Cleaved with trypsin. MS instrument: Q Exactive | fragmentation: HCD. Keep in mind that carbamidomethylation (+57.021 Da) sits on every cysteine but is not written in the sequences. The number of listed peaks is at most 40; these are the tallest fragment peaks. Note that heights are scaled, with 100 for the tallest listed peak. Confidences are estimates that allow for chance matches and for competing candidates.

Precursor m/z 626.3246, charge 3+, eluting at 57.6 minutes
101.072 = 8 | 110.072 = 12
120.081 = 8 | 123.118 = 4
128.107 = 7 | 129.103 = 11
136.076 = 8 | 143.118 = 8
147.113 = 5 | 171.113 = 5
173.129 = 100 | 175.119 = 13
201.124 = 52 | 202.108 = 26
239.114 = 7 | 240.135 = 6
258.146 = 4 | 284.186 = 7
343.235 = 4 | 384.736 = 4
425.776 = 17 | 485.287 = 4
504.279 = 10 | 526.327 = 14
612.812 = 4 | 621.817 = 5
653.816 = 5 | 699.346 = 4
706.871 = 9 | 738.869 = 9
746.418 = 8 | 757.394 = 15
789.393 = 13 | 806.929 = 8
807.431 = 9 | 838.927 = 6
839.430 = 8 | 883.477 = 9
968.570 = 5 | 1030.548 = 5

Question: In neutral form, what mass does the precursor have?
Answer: 1875.952 Da, found by subtracting 1.00728 from the m/z and multiplying the difference by 3.

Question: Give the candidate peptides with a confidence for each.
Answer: TVVTGIEM[Oxidation]FHK[GG]SLER
Est. probability: 0.99

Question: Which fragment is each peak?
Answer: y1 175.119, y4 504.279, y5 746.418, y6 883.477, y7 1030.548, y9(2+) 653.816, y11(2+) 738.869, y12(2+) 789.393, y13(2+) 838.927, b2 201.124, y9-64(2+) 621.817, y11-64(2+) 706.871, y12-64(2+) 757.394, y13-64(2+) 806.929, a2 173.129, int GI-28 143.118, int GI 171.113, int VTG-18 240.135, int VTG 258.146, Imm-H 110.072, Imm-F 120.081, y13-64(2+)+i 807.431, y13(2+)+i 839.430